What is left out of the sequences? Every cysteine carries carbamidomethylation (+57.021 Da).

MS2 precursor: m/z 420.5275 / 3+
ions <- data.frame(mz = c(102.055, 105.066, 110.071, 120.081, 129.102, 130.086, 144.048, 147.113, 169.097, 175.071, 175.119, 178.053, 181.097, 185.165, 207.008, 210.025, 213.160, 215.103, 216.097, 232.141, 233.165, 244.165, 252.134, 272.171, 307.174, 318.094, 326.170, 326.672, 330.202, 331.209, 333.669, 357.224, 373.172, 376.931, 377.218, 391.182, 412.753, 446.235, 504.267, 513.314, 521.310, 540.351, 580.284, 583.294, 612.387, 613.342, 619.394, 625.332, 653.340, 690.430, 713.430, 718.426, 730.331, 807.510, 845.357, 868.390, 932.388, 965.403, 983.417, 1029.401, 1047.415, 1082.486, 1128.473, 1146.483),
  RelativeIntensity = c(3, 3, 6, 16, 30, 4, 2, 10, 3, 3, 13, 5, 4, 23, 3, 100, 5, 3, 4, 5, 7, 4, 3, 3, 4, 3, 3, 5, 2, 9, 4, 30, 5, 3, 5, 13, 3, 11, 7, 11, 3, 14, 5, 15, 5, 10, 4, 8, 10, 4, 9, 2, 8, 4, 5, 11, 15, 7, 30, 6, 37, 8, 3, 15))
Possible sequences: {"IVDSDM(+15.99)HDVGR": 0.99}
Mods: oxidation on M6; Formula: C50H82N16O20S; Calculated monoisotopic mass: 1258.5612 Da; Explained intensity: 37%; Backbone bonds with an ion: 10 of 10; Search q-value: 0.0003; Neutral mass: 1258.561 Da; Order taken from the database: none
Ion assignments:
110.071	immonium H
175.119	y1
185.165	a2
213.160	b2
232.141	y2
318.094	int DSD
331.209	y3
446.235	y4
583.294	y5
730.331	y6
845.357	y7
868.390	y8-CH4SO
932.388	y8
983.417	y9-CH4SO
1029.401	y9-H2O
1047.415	y9
1082.486	y10-CH4SO
1128.473	y10-H2O
1146.483	y10

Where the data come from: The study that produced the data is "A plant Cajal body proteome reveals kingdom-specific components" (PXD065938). The sample comes from Nicotiana benthamiana. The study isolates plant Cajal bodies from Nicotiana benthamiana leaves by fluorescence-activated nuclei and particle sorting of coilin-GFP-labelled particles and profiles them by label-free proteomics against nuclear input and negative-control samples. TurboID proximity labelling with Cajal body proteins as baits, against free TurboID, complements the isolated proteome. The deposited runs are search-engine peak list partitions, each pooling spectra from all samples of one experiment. Experimental condition: material: leaf nuclear fractions and isolated Cajal bodies; extract: fluorescence-activated sorted nuclei and particles, crosslink reversed; method: label-free, Orbitrap Exploris 480, top20 HCD; pooled peak list. The peptides come from proteins digested with trypsin. Where isotope peaks gave a fragment's charge, it was converted to its singly charged m/z.